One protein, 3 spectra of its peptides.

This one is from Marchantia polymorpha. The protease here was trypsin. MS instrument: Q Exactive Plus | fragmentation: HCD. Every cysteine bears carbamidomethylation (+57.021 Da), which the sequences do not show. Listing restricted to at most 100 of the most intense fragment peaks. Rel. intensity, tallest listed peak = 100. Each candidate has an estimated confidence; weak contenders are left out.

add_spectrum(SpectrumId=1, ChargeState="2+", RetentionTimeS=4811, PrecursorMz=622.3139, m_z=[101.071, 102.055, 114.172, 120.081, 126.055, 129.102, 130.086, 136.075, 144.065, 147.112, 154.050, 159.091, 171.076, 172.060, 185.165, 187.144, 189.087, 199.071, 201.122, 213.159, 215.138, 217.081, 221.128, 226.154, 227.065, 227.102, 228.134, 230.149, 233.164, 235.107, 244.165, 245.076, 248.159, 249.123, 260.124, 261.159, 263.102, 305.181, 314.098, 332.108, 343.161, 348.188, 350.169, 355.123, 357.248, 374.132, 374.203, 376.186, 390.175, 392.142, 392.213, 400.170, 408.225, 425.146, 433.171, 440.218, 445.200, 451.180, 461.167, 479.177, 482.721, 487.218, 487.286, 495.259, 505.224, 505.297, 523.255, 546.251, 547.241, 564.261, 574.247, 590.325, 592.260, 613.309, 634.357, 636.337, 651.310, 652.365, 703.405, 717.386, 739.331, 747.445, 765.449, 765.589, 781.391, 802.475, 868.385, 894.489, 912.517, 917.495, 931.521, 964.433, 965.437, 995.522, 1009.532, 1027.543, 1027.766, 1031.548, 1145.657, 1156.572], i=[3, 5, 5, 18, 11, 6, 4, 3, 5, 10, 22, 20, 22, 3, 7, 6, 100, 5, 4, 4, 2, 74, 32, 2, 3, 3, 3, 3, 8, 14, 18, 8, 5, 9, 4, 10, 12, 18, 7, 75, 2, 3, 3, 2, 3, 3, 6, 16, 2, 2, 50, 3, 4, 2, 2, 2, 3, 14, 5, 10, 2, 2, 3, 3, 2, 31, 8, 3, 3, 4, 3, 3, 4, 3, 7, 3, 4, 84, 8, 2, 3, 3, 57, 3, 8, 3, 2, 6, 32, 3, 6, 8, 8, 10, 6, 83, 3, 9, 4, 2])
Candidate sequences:
1. SEDFLFISGTK, very high
Annotated peaks: E immonium = 102.055, F immonium = 120.081, y1-H2O = 129.102, y1-NH3 = 130.086, y1 = 147.112, a2 = 189.087, b2-H2O = 199.071, internal IS = 201.122, b2 = 217.081, internal ED-H2O = 227.065, y2-H2O = 230.149, internal FL-CO = 233.164, internal DF-CO = 235.107, internal ED = 245.076, y2 = 248.159, internal FL = 261.159, internal DF = 263.102, y3 = 305.181, b3-H2O = 314.098, b3 = 332.108, internal FIS = 348.188, internal EDF-H2O = 374.132, y4-H2O = 374.203, internal DFL = 376.186, internal EDF = 392.142, y4 = 392.213, internal FLF = 408.225, a4 = 451.180, b4-H2O = 461.167, b4 = 479.177, y5-H2O = 487.286, y5 = 505.297, internal DFLF = 523.255, a5 = 564.261, b5-H2O = 574.247, b5 = 592.260, p-H2O++ = 613.309, y6-H2O = 634.357, y6 = 652.365, b6 = 739.331, y7-H2O = 747.445, y7 = 765.449, y8 = 912.517, y9-H2O = 1009.532, y9 = 1027.543
Looks chimeric with: TFTIM(ox)NYLPK/2 at m/z 622.32, with y2 = 244.165, b2 = 249.123, b3 = 350.169, y3 = 357.248, y6 = 781.391, y8 = 995.522

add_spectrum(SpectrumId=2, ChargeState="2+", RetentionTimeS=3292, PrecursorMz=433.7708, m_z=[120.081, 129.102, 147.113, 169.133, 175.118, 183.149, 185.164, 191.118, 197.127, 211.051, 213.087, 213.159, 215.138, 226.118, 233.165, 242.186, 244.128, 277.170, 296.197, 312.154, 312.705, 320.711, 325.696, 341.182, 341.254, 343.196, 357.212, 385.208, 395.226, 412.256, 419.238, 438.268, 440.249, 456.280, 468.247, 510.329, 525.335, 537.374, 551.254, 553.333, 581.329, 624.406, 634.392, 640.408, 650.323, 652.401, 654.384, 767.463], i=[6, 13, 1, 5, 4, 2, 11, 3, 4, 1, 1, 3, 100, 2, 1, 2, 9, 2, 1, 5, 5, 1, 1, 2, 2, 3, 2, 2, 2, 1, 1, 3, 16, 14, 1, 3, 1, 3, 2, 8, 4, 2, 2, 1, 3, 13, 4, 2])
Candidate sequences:
1. VLKDPVPV, very high
Annotated peaks: a2 = 185.164, y2-H2O = 197.127, internal DP = 213.087, b2 = 213.159, y2 = 215.138, internal LK = 242.186, internal KD = 244.128, b5++ = 277.170, y3-H2O = 296.197, internal DPV = 312.154, internal KDP = 341.182, b3 = 341.254, internal LKD = 357.212, b4-H2O = 438.268, internal KDPV = 440.249, b4 = 456.280, a5 = 525.335, b5 = 553.333, a6 = 624.406, b6-H2O = 634.392, b6 = 652.401, y6 = 654.384, y7 = 767.463

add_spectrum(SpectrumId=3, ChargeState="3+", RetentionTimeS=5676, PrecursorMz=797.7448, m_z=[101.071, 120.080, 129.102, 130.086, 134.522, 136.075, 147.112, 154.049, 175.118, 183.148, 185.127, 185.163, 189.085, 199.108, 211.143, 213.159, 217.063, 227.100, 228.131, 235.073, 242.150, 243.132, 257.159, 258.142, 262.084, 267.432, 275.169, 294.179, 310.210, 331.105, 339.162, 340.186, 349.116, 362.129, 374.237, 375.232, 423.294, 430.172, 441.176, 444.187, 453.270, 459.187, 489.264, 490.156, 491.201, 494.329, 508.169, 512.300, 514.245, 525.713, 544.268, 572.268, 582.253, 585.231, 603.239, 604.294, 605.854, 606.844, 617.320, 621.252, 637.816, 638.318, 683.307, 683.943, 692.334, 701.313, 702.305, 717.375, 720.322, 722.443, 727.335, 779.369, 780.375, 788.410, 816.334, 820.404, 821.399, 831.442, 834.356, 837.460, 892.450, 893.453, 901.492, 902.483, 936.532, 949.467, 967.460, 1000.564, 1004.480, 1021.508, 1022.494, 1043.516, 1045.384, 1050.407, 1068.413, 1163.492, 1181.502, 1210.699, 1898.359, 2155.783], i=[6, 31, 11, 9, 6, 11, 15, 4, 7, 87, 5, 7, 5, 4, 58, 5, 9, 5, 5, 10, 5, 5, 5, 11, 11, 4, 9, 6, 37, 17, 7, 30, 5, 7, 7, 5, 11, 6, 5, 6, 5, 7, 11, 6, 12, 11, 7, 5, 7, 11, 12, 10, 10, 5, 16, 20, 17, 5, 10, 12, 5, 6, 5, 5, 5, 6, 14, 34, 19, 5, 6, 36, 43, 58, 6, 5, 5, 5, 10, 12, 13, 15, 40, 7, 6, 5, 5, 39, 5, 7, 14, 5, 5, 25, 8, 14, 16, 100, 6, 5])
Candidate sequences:
1. SM(ox)DGTLVNM(ox)SIPIVLAIDDVQK, very high
Annotated peaks: Q immonium = 101.071, y1-H2O = 129.102, y1-NH3 = 130.086, y1 = 147.112, internal IP-CO = 183.148, internal LA = 185.127, internal LV-CO = 185.163, internal IP = 211.143, internal LV = 213.159, b2-H2O = 217.063, internal VQ = 228.131, b2 = 235.073, y2-H2O = 257.159, y2-NH3 = 258.142, internal NM(ox) = 262.084, y2 = 275.169, internal PIV = 310.210, internal NM(ox)S-H2O = 331.105, internal NM(ox)S = 349.116, y3 = 374.237, internal IPIV = 423.294, y4 = 489.264, b5-H2O = 490.156, internal PIVLA = 494.329, b5 = 508.169, b6-H2O = 603.239, y5 = 604.294, y11++ = 605.854, b6 = 621.252, b7-H2O = 702.305, y6 = 717.375, b7 = 720.322, y7 = 788.410, b8 = 834.356, y8 = 901.492, y9 = 1000.564, b10-H2O = 1050.407, b11-H2O = 1163.492, b11 = 1181.502, y11 = 1210.699

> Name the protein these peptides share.
sulfate adenylyltransferase (AXG93_2767s1070, A0A176VUX1).

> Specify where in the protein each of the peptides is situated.
SMDGTLVNMSIPIVLAIDDVQK (158-179), SEDFLFISGTK (445-455), VLKDPVPV (505-512).

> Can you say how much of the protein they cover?
8% coverage, from 41 of 512 residues.